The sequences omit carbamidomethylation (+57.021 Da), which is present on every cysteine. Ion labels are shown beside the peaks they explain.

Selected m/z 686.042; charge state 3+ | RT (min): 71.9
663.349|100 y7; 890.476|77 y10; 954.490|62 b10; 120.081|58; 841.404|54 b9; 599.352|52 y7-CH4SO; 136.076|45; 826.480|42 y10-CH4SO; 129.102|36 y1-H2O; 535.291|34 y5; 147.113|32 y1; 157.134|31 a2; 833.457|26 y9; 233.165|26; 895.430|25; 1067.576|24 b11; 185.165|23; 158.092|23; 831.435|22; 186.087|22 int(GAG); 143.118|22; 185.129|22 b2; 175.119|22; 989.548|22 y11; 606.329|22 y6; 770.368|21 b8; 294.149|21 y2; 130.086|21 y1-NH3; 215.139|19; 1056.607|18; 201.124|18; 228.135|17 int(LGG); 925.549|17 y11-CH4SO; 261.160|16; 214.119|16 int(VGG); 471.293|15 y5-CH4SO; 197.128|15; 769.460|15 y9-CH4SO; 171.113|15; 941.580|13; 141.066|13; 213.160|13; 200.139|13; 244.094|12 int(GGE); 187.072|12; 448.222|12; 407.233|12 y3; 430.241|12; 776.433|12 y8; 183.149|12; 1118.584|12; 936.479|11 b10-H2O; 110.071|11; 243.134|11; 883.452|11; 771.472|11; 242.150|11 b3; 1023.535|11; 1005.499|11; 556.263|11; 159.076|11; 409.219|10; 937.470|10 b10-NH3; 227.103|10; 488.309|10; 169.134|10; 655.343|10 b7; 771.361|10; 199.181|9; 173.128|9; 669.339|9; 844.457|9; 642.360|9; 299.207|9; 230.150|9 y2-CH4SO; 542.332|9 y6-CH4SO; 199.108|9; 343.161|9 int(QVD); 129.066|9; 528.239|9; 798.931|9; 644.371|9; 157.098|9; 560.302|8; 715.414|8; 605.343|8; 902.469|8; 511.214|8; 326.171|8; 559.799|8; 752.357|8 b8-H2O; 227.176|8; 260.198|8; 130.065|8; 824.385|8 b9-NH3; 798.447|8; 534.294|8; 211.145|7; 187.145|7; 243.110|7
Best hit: ALGGEQVDAILVGGIGAGALM[+15.9949]K
Est. probability: 0.99
Calculated mass: 2055.1034 Da; Matched intensity: 52%; Cleavages seen: 16 of 21; Taxon: Dehalobacter restrictus; Precursor neutral mass: 2055.104 Da; Order taken from the database: A1-L2, G4-V7, G18-A19

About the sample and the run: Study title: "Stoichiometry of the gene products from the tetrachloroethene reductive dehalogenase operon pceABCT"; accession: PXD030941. Organism(s): Dehalobacter restrictus. The protease here was trypsin. Run on Orbitrap Exploris 480, fragmented with HCD.